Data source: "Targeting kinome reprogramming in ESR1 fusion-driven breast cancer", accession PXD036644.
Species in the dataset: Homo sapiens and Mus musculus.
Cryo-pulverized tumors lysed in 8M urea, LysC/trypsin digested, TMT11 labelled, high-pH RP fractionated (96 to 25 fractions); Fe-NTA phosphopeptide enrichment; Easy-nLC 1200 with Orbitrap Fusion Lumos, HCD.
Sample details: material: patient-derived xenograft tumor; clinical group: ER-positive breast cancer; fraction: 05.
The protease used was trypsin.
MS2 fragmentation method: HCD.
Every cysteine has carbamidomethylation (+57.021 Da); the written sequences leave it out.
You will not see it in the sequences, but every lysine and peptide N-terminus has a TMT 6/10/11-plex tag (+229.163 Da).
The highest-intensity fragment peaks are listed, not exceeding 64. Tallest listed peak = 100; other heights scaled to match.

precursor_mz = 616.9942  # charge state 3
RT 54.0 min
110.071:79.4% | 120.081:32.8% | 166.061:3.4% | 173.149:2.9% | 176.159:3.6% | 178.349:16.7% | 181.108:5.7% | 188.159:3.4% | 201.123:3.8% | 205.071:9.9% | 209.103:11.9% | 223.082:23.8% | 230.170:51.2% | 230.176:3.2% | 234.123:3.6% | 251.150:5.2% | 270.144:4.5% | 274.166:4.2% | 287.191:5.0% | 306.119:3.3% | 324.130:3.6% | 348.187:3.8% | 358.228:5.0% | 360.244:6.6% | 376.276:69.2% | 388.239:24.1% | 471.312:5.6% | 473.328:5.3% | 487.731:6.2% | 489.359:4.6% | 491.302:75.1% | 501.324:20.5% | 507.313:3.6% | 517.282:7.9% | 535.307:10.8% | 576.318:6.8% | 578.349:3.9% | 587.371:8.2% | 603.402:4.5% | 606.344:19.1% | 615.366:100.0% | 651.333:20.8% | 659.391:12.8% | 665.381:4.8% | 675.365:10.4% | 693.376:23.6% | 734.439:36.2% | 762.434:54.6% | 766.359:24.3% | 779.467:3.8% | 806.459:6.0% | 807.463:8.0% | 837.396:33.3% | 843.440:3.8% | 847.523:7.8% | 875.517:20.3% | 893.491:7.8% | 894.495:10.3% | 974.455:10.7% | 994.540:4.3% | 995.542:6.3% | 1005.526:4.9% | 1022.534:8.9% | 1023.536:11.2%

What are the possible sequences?
GTINFLHADCDK (secure, 99%)

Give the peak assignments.
| m/z | ion |
|---|---|
| 110.07 | immonium H |
| 120.08 | immonium F |
| 181.11 | int(HA-CO) |
| 209.10 | int(HA) |
| 230.17 | whole tag |
| 251.15 | int(LH) |
| 287.19 | b1 |
| 324.13 | int(HAD) |
| 360.24 | a2 |
| 376.28 | y1 |
| 388.24 | b2 |
| 473.33 | a3 |
| 487.73 | y6^2+ |
| 491.30 | y2 |
| 501.32 | b3 |
| 587.37 | a4 |
| 615.37 | b4 |
| 651.33 | y3 |
| 734.44 | a5 |
| 762.43 | b5 |
| 766.36 | y4 |
| 837.40 | y5 |
| 847.52 | a6 |
| 875.52 | b6 |
| 974.46 | y6 |
| 995.54 | b7-NH3 |